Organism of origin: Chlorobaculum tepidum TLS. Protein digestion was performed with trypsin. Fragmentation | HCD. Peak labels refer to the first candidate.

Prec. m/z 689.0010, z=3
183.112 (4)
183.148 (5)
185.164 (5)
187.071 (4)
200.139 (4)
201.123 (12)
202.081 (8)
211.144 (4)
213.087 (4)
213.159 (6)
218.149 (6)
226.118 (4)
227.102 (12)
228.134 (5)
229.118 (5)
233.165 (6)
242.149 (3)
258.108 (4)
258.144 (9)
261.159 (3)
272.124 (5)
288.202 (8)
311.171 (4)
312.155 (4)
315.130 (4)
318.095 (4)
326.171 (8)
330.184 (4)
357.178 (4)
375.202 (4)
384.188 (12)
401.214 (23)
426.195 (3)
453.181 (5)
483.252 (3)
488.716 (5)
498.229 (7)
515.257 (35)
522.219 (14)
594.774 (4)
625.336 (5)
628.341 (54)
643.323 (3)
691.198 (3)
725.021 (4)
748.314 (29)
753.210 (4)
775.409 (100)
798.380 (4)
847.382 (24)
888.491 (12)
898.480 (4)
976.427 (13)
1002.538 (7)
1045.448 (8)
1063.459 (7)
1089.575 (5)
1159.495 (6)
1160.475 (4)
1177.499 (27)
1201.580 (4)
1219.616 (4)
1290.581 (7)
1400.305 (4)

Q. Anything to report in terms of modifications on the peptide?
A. The answer is no.

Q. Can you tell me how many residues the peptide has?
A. It contains 17 residues.

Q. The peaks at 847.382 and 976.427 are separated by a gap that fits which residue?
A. Subtraction gives 129.045, which matches the residue mass of glutamate (E) (129.043).

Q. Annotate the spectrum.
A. internal-NI-CO at 200.139, internal-EV-CO at 201.123, internal-SN at 202.081, internal-DP at 213.087, b(2)-H2O at 226.118, b(2)-NH3 at 227.102, internal-NI at 228.134, internal-EV at 229.118, internal-IF-CO at 233.165, internal-IF at 261.159, internal-PEV at 326.171, internal-NIF at 375.202, y(3)-NH3 at 384.188, y(3) at 401.214, b(8)²⁺ at 488.716, y(4)-NH3 at 498.229, y(4) at 515.257, b(4) at 522.219, y(5) at 628.341, b(6) at 748.314, y(6) at 775.409, b(7) at 847.382, y(7) at 888.491, b(8) at 976.427, y(8) at 1002.538, b(9)-H2O at 1045.448, b(9) at 1063.459, y(9) at 1089.575, b(10)-H2O at 1159.495, b(10)-NH3 at 1160.475, b(10) at 1177.499, y(10)-NH3 at 1201.580, b(11) at 1290.581

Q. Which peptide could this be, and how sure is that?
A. KDYDPEVESNIFINPER
Probability: 0.99
Other contenders: none

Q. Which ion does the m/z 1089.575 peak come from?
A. m/z 1089.575, ion y(9), the last 9 residues (SNIFINPER), charge 1+.

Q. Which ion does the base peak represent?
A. The peak at m/z 775.409 comes from y(6), that is, the last 6 residues (FINPER), charge 1+.

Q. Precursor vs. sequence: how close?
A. Error +0.6 ppm vs. calculated m/z 689.0006.